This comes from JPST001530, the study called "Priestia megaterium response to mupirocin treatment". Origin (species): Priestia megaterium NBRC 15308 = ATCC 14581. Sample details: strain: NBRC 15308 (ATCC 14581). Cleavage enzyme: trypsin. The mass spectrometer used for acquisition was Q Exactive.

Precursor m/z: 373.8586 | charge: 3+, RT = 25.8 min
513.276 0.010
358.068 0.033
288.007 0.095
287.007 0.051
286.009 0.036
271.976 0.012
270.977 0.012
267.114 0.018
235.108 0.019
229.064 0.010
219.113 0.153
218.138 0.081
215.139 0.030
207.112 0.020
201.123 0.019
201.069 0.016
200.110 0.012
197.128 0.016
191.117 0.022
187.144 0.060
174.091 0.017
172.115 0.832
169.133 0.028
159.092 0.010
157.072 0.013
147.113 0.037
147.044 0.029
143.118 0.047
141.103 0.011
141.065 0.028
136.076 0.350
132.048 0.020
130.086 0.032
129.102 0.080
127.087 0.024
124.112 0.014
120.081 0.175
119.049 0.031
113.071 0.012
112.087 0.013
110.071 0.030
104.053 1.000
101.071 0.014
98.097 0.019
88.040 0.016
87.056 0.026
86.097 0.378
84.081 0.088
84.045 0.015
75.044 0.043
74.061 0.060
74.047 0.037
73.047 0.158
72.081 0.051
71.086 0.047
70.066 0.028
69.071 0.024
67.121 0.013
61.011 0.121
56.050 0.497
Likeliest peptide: MNAFTIHTGK (low, 50%)
Precursor neutral mass: 1118.554 Da
What each peak is: Imm-M (104.053) | Imm-L/I (86.097) | Imm-F (120.081) | Imm-K-NH3 (84.081) | y1-H2O (129.102) | y1++ (74.061) | y1 (147.113) | y1-NH3 (130.086) | Imm-H (110.071) | Imm-N (87.056) | b2-NH3 (229.064)